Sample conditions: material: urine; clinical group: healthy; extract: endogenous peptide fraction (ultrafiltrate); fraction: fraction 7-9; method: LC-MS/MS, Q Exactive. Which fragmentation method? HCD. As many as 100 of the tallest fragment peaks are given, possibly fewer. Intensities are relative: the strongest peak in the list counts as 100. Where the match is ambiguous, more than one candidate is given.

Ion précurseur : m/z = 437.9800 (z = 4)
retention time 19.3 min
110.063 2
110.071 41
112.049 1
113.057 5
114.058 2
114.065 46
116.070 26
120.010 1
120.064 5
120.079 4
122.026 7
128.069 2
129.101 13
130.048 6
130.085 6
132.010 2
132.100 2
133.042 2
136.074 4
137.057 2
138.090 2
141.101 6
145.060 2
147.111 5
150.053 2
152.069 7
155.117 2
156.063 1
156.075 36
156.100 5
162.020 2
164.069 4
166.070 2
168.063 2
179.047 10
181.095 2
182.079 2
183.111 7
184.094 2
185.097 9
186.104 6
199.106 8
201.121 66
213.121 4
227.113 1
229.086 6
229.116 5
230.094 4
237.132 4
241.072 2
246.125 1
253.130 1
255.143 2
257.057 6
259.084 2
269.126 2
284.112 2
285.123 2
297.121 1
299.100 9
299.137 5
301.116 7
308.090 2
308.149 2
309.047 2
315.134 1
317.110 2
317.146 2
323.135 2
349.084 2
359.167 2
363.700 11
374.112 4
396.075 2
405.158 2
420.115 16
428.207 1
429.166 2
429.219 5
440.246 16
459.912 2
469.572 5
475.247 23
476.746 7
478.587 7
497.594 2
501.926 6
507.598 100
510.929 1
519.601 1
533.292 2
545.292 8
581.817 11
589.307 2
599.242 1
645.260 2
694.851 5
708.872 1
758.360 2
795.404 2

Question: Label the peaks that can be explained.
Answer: 116.070: y1 +P | 363.700: y6(2+) | 476.746: y8(2+) +PE | 533.292: y9(2+) +L | 581.817: y10(2+) +P | 440.246: y11(3+) +R | 478.587: y12(3+) +D | 507.598: y13(3+) +S | 545.292: y14(3+) +L | 229.116: b2 +DL | 708.872: y12-NH3(2+) | 201.121: a2 | 359.167: internal-SDR

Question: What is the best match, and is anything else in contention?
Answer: {"DLSDRPLPERRSPNP": 0.98}

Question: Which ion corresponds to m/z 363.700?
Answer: Assignment for m/z 363.700: y6(2+), i.e. the last 6 residues (RRSPNP), charge 2+.

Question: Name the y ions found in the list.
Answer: y1, y6, y8, y9, y10, y11, y12, y13 and y14.

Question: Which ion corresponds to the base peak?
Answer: The peak at m/z 507.598 belongs to y13(3+), i.e. the last 13 residues (SDRPLPERRSPNP), charge 3+.

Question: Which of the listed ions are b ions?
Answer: b2.